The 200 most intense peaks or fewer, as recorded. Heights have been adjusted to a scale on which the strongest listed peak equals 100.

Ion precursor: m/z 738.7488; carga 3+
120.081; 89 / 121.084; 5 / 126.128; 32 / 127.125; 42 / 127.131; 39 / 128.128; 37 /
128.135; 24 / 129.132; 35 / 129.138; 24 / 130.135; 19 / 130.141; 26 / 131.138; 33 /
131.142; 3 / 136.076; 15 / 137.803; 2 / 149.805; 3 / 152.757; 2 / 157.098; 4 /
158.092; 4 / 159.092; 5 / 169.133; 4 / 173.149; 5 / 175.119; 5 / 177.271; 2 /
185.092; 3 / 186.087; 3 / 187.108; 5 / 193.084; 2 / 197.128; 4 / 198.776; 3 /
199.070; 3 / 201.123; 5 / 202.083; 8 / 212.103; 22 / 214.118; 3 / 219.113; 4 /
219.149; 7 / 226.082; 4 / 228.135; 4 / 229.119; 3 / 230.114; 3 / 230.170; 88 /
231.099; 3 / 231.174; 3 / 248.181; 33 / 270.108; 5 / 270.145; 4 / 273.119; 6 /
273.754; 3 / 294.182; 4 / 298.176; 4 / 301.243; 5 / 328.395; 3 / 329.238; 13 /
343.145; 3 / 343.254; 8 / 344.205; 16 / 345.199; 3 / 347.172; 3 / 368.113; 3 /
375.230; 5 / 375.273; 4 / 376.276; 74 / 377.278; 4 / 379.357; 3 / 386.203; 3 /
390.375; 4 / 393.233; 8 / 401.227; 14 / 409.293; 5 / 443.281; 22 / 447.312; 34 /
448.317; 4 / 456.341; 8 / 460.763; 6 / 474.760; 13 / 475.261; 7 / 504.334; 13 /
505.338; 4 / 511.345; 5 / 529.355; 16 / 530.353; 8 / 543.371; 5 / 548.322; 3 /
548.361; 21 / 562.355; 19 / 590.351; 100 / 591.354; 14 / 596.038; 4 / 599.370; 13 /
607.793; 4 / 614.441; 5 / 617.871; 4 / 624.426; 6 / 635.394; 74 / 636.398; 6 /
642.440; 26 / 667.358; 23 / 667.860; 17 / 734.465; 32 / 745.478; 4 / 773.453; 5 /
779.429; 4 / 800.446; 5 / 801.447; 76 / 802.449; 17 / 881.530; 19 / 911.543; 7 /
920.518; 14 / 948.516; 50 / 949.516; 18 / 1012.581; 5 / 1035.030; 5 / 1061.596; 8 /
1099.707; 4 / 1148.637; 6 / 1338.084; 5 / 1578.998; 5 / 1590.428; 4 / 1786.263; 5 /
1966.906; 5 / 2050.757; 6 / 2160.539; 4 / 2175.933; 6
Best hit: [TMT6plex]-VGGFPNFLSNAFVSTAK[TMT6plex]
Estimated probability: 0.99
PTMs: a TMT 6/10/11-plex tag on the N-terminus and a TMT 6/10/11-plex tag on K17
Formula: C98[13C]8H162N22[15N]2O27
Error: -0.2 ppm
Matched intensity: 71%
Backbone bonds with an ion: 13 of 16
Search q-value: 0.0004
Species: Homo sapiens
Measured neutral mass: 2213.225 Da
What each peak is: 120.081 Imm-F | 121.084 Imm-F+i | 126.128 tag reporter | 127.125 tag reporter | 127.131 tag reporter | 128.128 tag reporter | 128.135 tag reporter | 129.132 tag reporter | 129.138 tag reporter | 130.135 tag reporter | 130.141 tag reporter | 131.138 tag reporter | 131.142 tag reporter | 158.092 NA-CO internal | 186.087 NA internal | 187.108 VS internal | 201.123 LS internal | 202.083 SN internal | 212.103 PN internal | 219.113 AF internal | 230.170 whole tag | 231.174 whole tag+i | 273.119 SNA internal | 301.243 a1 | 329.238 b1 | 376.276 y1 | 377.278 y1+i | 386.203 LSNA internal | 443.281 b3 | 447.312 y2 | 448.317 y2+i | 530.353 y3-H2O | 548.361 y3 | 562.355 a4 | 590.351 b4 | 591.354 b4+i | 635.394 y4 | 636.398 y4+i | 734.465 y5 | 773.453 a6 | 801.447 b6 | 802.449 b6+i | 881.530 y6 | 920.518 a7 | 948.516 b7 | 949.516 b7+i | 1061.596 b8 | 1148.637 b9

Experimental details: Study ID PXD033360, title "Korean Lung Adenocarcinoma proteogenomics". The sample originates from Homo sapiens. The proteins were cleaved with trypsin. The instrument in this experiment was Q Exactive; ions were fragmented by HCD.